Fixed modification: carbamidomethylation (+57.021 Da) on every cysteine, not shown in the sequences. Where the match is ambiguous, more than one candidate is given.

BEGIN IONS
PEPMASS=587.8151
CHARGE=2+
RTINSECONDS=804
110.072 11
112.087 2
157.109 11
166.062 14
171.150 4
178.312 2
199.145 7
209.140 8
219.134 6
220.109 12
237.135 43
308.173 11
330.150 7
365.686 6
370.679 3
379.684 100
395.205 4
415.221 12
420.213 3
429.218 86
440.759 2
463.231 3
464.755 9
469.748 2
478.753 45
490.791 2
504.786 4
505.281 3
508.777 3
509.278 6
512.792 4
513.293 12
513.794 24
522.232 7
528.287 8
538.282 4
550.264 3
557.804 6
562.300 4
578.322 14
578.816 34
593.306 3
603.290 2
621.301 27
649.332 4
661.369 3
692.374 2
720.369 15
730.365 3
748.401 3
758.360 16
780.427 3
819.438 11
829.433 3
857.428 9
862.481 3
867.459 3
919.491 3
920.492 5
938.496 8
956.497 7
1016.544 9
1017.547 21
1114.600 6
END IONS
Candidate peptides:
#1 VHASPEHVVVT, probability 99%
PTMs: none
Calculated mass: 1173.6142 Da
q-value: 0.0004
Protein match: Inter-alpha-trypsin inhibitor heavy chain H4 (ITIH4, Q14624)
Neutral mass: 1173.616 Da
Cleavage: one end was not made by the enzyme
Order taken from the database: P5-E6
Annotation:
110.072,imm H
171.150,internal VV-CO
199.145,internal VV
209.140,a2
219.134,y2
237.135,b2
308.173,b3
370.679,b7-H2O++
379.684,b7++
395.205,b4
420.213,b8-H2O++
429.218,b8++
463.231,internal PEHV
469.748,y9++
478.753,b9++
528.287,b10++
538.282,y10++
562.300,internal PEHVV
578.816,precursor-H2O++
593.306,a6
603.290,b6-H2O
621.301,b6
661.369,internal PEHVVV
730.365,a7
758.360,b7
780.427,y7
829.433,a8
857.428,b8
867.459,y8
920.492,y9-H2O
938.496,y9
956.497,b9

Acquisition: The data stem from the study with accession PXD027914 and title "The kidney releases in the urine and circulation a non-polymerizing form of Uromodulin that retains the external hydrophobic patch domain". Taxon: Homo sapiens. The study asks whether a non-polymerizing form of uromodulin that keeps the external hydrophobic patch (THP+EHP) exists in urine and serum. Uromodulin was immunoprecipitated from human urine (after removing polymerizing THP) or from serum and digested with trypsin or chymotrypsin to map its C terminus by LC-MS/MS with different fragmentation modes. Recorded for this sample: method: Orbitrap Fusion Lumos, chymotrypsin digest, EThcD. Protein digestion was performed with chymotrypsin. Fragmentation by HCD.